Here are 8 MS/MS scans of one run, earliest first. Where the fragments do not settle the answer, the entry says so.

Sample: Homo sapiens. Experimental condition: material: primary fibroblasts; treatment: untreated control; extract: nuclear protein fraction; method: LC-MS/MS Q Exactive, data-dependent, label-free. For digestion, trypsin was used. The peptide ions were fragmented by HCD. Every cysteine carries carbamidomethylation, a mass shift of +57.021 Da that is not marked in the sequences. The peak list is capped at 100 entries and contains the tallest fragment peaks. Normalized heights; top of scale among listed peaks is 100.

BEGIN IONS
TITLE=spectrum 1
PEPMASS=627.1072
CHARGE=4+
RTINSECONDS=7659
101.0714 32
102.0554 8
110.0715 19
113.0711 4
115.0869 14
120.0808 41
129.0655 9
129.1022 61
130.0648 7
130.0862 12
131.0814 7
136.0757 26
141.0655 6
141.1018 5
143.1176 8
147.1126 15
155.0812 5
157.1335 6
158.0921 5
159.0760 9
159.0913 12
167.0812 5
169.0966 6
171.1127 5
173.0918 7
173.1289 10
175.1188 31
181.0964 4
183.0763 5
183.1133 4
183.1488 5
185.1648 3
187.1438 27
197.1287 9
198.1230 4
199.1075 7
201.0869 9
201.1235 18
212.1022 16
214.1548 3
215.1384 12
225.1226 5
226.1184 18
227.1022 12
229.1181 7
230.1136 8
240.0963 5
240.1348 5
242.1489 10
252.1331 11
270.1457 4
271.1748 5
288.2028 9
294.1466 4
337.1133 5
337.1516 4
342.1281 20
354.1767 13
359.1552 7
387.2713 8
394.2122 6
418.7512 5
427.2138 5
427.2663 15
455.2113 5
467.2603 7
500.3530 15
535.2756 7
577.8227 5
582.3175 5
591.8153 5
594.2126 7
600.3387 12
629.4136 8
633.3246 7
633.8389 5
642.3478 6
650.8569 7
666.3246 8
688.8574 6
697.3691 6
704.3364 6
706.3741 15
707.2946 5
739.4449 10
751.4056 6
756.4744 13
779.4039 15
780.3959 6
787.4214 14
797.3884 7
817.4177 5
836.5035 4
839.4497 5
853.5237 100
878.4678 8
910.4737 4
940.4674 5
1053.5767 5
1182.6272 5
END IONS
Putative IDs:
  GTAEKLKPEDITQIQPQQLVLR, 99%
Matched intensity: 40% | Bond coverage: 14 of 21
Annotated peaks:
ion	m/z
immonium Q	101.0714
immonium E	102.0554
a2	131.0814
b2-H2O	141.0655
y1-NH3	158.0921
b2	159.0760
y1	175.1188
b3-H2O	212.1022
b3	230.1136
y2-NH3	271.1748
y2	288.2028
int(PED)	342.1281
int(QPQ)	354.1767
b4	359.1552
y3	387.2713
y7-NH3++	418.7512
y7++	427.2663
int(PEDI)	455.2113
int(QIQP)	467.2603
y4	500.3530
b10++	535.2756
b6-H2O	582.3175
b11++	591.8153
b6	600.3387
b12-NH3++	633.8389
b12++	642.3478
b13-H2O++	697.3691
b13++	706.3741
y6-NH3	739.4449
y6	756.4744
y7-NH3	836.5035
y7	853.5237
b11	1182.6272

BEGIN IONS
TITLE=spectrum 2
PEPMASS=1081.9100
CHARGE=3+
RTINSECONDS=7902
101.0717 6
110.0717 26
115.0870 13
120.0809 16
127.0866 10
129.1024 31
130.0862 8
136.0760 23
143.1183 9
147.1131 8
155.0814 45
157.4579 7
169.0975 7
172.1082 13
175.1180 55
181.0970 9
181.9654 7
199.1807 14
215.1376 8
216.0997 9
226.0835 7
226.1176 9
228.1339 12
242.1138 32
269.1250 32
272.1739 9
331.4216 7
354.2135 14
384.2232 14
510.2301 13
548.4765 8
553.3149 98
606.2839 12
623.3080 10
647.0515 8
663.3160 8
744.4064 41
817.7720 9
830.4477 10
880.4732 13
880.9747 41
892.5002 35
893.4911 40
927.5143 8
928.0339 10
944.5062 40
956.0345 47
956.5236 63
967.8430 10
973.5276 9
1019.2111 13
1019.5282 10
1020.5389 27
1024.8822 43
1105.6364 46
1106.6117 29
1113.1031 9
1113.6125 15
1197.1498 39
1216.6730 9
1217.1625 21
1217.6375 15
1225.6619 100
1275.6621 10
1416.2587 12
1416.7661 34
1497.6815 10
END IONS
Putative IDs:
  GLPGSPGN[Deamidated]IGPAGKEGPVGLPGIDGRPGPIGPAGAR, 85%
Matched intensity: 51% | Bond coverage: 11 of 35
Annotated peaks:
ion	m/z
int(PG-CO)	127.0866
a2	143.1183
int(PG)	155.0814
int(PA)	169.0975
y1	175.1180
int(GPA)	226.1176
int(PGS)	242.1138
int(PAGK)	354.2135
y12++	553.3149
b8-H2O	663.3160
y16++	744.4064
y10	892.5002
y20++	927.5143
y21++	956.0345
b12	1019.5282
y22++	1020.5389
y12	1105.6364
y24++	1113.1031
y24++ isotope	1113.6125
y26++	1197.1498
y27-H2O++	1216.6730
y27-NH3++	1217.1625
y27++	1225.6619
y31++	1416.7661

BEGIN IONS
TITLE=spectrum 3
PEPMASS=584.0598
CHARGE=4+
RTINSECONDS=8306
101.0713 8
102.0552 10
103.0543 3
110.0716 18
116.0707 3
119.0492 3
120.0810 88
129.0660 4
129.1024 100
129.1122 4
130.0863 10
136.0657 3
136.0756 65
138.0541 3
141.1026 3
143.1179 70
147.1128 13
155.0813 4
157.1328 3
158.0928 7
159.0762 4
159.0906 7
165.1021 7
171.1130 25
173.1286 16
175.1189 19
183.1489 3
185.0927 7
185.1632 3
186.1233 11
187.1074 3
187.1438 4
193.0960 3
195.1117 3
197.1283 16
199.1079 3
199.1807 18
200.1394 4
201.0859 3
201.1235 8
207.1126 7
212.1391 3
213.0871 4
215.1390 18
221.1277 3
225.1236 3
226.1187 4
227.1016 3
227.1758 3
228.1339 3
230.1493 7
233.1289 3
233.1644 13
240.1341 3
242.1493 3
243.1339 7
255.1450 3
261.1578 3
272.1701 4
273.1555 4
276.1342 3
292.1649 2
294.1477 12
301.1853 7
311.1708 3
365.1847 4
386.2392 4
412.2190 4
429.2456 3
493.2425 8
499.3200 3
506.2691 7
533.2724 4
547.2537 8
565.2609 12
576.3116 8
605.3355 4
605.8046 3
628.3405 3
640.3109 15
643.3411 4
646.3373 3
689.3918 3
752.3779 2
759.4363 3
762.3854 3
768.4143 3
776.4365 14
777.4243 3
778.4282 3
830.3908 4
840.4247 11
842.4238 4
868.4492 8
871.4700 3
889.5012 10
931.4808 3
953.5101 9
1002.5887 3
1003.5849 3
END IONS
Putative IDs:
  AVTGYKDPYSGKLISLFQAM[Oxidation]K, 90%
Matched intensity: 53% | Bond coverage: 8 of 20
Annotated peaks:
ion	m/z
immonium Q	101.0713
immonium F	120.0810
y1-H2O	129.1024
y1-NH3	130.0863
immonium Y	136.0756
a2	143.1179
y1	147.1128
b2	171.1130
y2-CH4SO	230.1493
int(SGK-H2O)	255.1450
int(SGK)	273.1555
y2	294.1477
y3-CH4SO	301.1853
b4-H2O	311.1708
y3	365.1847
int(SGKL)	386.2392
y4-CH4SO	429.2456
y4	493.2425
int(PYSGK)	533.2724
y5-CH4SO	576.3116
y5	640.3109
y6-CH4SO	689.3918
y7	840.4247
y8	953.5101

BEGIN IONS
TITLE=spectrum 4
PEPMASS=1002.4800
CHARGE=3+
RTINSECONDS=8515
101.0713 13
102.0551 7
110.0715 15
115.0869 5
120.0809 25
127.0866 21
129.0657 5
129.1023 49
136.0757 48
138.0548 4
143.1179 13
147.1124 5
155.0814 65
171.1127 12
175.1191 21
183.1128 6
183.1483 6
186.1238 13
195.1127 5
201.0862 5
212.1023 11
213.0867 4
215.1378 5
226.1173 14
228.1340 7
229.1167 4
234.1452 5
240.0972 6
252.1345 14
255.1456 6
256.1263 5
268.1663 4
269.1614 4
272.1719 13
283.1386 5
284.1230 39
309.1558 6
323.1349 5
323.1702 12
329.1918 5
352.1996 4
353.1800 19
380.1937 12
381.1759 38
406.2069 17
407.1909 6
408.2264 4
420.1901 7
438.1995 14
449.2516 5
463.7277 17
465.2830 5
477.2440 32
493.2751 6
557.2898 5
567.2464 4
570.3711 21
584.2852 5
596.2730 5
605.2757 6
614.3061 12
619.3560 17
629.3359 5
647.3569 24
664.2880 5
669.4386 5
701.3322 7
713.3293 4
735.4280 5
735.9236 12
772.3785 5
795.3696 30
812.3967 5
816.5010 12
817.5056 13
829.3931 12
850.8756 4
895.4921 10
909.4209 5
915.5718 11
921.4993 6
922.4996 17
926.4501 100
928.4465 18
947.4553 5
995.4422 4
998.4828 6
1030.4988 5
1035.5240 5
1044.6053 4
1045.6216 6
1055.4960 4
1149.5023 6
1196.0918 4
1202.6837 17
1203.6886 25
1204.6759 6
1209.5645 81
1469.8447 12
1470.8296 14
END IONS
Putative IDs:
  GLPGPPGAPGPQGFQ[Deamidated]GPPGEPGEPGASGPMGPR, 45%
  GLPGPPGAPGPQ[Deamidated]GFQGPPGEPGEPGASGPMGPR, 35%
  GLPGPPGAPGPQGFQGPPGEPGEPGASGPMGPR picked at isotope +1, 5%
Annotated peaks for the leading candidate:
ion	m/z
immonium Q	101.0713
immonium E	102.0551
immonium F	120.0809
a2	143.1179
b2	171.1127
y1	175.1191
int(PGA)	226.1173
int(PGP)	252.1345
y2-NH3	255.1456
b3	268.1663
y2	272.1719
int(GPQ)	283.1386
int(Q[Deamidated]GP)	284.1230
int(GPPG)	309.1558
int(PPGA)	323.1702
y3	329.1918
int(PGPQ)	380.1937
int(Q[Deamidated]GPP)	381.1759
int(PGPPG)	406.2069
int(PGEPG)	438.1995
y10++	463.7277
int(PGPPGA)	477.2440
y5	557.2898
int(PGPQGF)	584.2852
y13-H2O++	596.2730
y13++	605.2757
y6	614.3061
a8	619.3560
b8-H2O	629.3359
b8	647.3569
y7	701.3322
y8	772.3785
y17++	795.3696
y9	829.3931
y10-NH3	909.4209
y10	926.4501
y11	1055.4960
y13	1209.5645

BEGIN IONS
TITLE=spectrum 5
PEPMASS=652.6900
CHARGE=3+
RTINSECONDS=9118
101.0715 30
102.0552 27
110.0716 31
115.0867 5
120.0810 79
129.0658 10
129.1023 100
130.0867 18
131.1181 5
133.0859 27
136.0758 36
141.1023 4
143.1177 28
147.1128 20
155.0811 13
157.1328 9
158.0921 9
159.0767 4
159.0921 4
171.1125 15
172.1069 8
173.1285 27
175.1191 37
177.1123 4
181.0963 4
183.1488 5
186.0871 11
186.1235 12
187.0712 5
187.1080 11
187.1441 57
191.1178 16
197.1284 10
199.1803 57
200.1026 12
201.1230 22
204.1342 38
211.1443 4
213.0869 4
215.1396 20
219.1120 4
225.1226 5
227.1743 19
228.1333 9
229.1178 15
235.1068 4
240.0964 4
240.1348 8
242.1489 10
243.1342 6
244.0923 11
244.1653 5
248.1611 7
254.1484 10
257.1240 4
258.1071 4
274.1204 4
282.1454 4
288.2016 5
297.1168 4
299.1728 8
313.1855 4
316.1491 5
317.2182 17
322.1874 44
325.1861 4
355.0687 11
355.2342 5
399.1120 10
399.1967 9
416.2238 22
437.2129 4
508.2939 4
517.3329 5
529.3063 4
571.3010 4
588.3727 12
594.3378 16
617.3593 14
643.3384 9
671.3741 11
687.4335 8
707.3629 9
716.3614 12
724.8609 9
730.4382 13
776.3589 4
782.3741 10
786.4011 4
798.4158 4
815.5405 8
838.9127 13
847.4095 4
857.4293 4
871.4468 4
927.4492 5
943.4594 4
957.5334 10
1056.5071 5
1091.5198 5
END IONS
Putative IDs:
  LLQAVEN[Deamidated]GDAEKVASLLGK, 90%
Matched intensity: 32% | Bond coverage: 11 of 18
Annotated peaks:
ion	m/z
immonium Q	101.0715
immonium E	102.0552
y1-H2O	129.1023
y1-NH3	130.0867
y1	147.1128
y2-H2O	186.1235
y2-NH3	187.1080
a2	199.1803
y2	204.1342
b2	227.1743
y3	317.2182
b3	355.2342
y5	517.3329
y6	588.3727
y12++	594.3378
y13-NH3++	643.3384
y7	687.4335
y14-H2O++	707.3629
y14++	716.3614
y8	815.5405

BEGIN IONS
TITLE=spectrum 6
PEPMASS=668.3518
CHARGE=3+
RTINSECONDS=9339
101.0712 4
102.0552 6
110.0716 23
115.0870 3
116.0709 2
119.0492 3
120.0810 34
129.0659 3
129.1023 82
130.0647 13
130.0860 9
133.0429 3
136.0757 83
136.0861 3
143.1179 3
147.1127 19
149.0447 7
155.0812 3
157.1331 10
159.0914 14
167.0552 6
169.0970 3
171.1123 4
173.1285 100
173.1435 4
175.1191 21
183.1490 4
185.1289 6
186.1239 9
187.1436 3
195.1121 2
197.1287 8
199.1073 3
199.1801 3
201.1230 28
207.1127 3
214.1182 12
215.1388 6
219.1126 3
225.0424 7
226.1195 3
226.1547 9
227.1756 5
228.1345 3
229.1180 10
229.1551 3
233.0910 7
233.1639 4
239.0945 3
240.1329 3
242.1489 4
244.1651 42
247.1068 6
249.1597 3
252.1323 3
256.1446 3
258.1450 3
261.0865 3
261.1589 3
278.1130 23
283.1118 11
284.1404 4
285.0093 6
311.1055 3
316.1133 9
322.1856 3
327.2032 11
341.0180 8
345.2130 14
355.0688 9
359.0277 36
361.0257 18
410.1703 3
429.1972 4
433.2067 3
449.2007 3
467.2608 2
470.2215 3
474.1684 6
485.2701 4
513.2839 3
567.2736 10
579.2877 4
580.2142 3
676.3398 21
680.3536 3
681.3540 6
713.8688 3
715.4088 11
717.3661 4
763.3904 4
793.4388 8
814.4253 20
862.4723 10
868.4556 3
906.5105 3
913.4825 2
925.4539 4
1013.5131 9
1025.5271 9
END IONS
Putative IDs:
  SLYNVN[Deamidated]GLKAQPWWTPK, 95%
  SLYN[Deamidated]VNGLKAQPWWTPK, 5%
The site of the modification is ambiguous.
Matched intensity: 46% | Bond coverage: 8 of 16
Annotated peaks for the leading candidate:
ion	m/z
immonium Q	101.0712
y1-H2O	129.1023
y1-NH3	130.0860
immonium Y	136.0757
y1	147.1127
immonium W	159.0914
a2	173.1285
b2	201.1230
y2-H2O	226.1547
y2	244.1651
y3-H2O	327.2032
y3	345.2130
int(PWW)	470.2215
y4-H2O	513.2839
y12++	713.8688
y5	717.3661
y6	814.4253
y7-NH3	925.4539
y8	1013.5131

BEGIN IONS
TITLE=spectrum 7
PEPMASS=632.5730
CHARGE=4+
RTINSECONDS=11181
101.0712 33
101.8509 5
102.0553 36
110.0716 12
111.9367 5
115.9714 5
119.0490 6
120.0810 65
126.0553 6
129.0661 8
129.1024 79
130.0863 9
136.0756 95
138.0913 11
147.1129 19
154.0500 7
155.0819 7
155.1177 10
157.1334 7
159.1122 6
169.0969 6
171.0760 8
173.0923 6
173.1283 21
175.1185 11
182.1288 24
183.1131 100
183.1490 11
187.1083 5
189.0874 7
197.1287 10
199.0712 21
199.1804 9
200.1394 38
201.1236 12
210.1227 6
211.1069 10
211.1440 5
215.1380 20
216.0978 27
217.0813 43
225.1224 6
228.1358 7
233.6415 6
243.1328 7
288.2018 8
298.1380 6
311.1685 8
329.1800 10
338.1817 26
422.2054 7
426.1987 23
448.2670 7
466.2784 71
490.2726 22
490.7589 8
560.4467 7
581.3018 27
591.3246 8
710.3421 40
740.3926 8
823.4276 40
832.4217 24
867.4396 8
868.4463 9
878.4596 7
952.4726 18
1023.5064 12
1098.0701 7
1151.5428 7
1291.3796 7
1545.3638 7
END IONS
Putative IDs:
  QVSELSQLYKEAQAELEDYRK, 90%
Matched intensity: 48% | Bond coverage: 9 of 20
Annotated peaks:
ion	m/z
a1	101.0712
immonium E	102.0553
y1-H2O	129.1024
y1-NH3	130.0863
immonium Y	136.0756
y1	147.1129
a2	200.1394
b2-H2O	210.1227
b2-NH3	211.1069
b2	228.1358
y3++	233.6415
b3-NH3	298.1380
int(LSQ-H2O)	311.1685
int(LSQ)	329.1800
b4-H2O	426.1987
y3-H2O	448.2670
y3	466.2784
y4	581.3018
y5	710.3421
y6	823.4276
b8-NH3	868.4463
y14++	878.4596
y7	952.4726
y8	1023.5064

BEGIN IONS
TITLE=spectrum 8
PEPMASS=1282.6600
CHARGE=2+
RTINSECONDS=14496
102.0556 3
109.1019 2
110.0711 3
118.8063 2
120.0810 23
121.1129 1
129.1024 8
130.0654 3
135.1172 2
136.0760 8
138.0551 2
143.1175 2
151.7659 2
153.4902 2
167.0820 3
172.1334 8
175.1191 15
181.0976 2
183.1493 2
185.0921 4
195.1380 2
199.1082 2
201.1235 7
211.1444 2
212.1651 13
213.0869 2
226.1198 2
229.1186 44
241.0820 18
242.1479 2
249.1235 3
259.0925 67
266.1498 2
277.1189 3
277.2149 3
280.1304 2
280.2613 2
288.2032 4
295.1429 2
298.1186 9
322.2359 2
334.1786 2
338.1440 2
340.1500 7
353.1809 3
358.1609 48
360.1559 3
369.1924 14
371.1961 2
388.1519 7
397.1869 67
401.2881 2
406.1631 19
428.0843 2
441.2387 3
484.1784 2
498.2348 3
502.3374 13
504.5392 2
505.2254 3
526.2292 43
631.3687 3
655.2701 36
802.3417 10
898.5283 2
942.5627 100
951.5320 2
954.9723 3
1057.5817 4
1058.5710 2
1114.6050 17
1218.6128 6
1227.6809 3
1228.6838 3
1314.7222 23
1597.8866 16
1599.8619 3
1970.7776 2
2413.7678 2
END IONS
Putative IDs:
  QWVEEFFPSVSLGDPTLETLLR picked at isotope +1, 90%
Matched intensity: 82% | Bond coverage: 11 of 21
Annotated peaks:
ion	m/z
immonium E	102.0556
immonium F	120.0810
int(PS-H2O)	167.0820
y1	175.1191
int(PT-H2O)	181.0976
int(PS)	185.0921
int(PT)	199.1082
int(SL)	201.1235
int(DP)	213.0869
int(VE)	229.1186
int(EE-H2O)	241.0820
int(EF-CO)	249.1235
int(EE)	259.0925
int(EF)	277.1189
y2	288.2032
int(FF)	295.1429
b2-NH3	298.1186
int(VEE-H2O)	340.1500
int(VEE)	358.1609
int(EEF-H2O)	388.1519
b3-NH3	397.1869
y3	401.2881
int(EEF)	406.1631
y4	502.3374
b4-NH3	526.2292
y5	631.3687
b5-NH3	655.2701
b6-NH3	802.3417
y8	942.5627
y9	1057.5817
y10	1114.6050
y11	1227.6809
y11 isotope	1228.6838
y12	1314.7222
y15	1597.8866